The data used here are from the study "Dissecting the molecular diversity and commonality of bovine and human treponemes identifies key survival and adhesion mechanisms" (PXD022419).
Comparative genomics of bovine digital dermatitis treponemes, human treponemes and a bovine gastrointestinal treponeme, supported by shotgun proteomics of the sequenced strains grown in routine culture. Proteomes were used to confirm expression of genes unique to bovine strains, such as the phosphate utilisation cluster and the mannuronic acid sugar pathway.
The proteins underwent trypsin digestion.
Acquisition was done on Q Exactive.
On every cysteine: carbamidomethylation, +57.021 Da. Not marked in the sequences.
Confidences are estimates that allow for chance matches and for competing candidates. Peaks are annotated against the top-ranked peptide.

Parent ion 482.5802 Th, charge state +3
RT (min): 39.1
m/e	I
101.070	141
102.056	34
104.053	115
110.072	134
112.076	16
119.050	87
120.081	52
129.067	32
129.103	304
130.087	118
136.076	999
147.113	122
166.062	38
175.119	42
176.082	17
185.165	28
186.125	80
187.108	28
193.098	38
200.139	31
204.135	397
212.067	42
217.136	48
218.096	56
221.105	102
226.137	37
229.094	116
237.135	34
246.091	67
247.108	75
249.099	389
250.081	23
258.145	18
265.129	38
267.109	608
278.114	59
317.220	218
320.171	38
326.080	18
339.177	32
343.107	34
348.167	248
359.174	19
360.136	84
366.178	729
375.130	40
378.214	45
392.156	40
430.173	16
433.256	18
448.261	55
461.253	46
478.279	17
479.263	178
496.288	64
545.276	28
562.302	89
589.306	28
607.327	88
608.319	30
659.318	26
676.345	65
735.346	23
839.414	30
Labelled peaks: 147.11 y1, 204.14 y2, 317.22 y3, 448.26 y4, 562.30 y5, 676.35 y6, 839.41 y7, 267.11 b2, 366.18 b3, 479.26 b4, 607.33 b5, 129.10 y1-H2O, 130.09 y1-NH3, 186.13 y2-H2O, 187.11 y2-NH3, 545.28 y5-NH3, 659.32 y6-NH3, 249.10 b2-H2O, 348.17 b3-H2O, 461.25 b4-H2O, 589.31 b5-H2O, 102.06 a1, 218.10 internal-NM-CO, 229.09 internal-NN, 237.14 internal-HV, 246.09 internal-NM, 278.11 internal-YN, 359.17 internal-NML, 360.14 internal-NNM, 392.16 internal-YNN, 478.28 internal-HVLQ, 104.05 immonium M, 110.07 immonium H, 136.08 immonium Y
Ranking:
  EHVLQYNNMLGK (0.99)
Mods: none
Elemental formula: C63H100N18O19S
Precursor mass error: +3.8 ppm
Share of listed intensity explained: 82%
Bond coverage: 10 of 11
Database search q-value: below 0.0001
Measured neutral mass: 1444.719 Da